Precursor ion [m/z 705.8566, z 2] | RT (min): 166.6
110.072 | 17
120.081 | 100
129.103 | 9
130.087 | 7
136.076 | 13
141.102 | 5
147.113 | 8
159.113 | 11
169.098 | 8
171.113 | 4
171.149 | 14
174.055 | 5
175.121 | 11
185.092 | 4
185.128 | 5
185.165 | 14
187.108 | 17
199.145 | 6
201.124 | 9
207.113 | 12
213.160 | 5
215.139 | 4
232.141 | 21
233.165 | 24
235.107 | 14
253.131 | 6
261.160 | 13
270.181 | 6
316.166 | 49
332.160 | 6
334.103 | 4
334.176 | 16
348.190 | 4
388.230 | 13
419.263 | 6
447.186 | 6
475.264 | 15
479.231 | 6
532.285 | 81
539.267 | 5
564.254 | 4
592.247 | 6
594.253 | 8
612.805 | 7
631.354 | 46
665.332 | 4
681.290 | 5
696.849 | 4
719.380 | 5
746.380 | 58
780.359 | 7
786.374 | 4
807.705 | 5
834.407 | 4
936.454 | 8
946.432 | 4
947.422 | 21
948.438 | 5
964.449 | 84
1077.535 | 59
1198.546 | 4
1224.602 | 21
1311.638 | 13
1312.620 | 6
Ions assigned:
  120.081 imm. F
  159.113 a2
  169.098 b2-H2O
  175.121 y1
  187.108 b2
  207.113 internal SF-CO
  232.141 y2
  233.165 internal FL-CO
  235.107 internal SF
  261.160 internal FL
  316.166 b3-H2O
  332.160 internal LW[+31.9898]
  334.103 internal W[+31.9898]D
  334.176 b3
  348.190 internal SFL
  388.230 y4
  447.186 internal LW[+31.9898]D
  475.264 y5
  479.231 internal FLW[+31.9898]
  532.285 y6
  539.267 y10^2
  594.253 internal FLW[+31.9898]D
  612.805 y11^2
  631.354 y7
  665.332 b5
  696.849 p-H2O^2
  746.380 y8
  780.359 b6
  936.454 b8
  946.432 y9-H2O
  947.422 y9-NH3
  964.449 y9
  1077.535 y10
  1224.602 y11
  1311.638 y12
Proposed peptide: VSFLW[+31.9898]DVGSGVGR
Estimated probability: 90%
Modifications: dioxidation on W5
Chemical formula: C63H95N17O20
Error: +3.3 ppm
Protein match: Laminin subunit alpha-2 (LAMA2, P24043)
Position in protein: 2204-2216
Species: Homo sapiens
Measured neutral mass: 1409.699 Da
Residues the ladder does not order: G10-V11

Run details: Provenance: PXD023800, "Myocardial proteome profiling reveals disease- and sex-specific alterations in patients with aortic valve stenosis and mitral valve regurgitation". Species sampled: Homo sapiens. Left ventricular myocardial biopsies from patients with aortic valve stenosis, mitral valve regurgitation and healthy donor hearts were profiled by label-free proteomics to find disease- and sex-specific protein changes. Individual samples were measured on an Orbitrap Fusion, and a pooled reference peptide mix from all groups was measured on a Q Exactive HF-X. Sample details: run type: pooled QC; method: Q Exactive HF-X, label-free data-dependent acquisition, unfractionated. The proteins underwent trypsin digestion. Fragmentation method: HCD.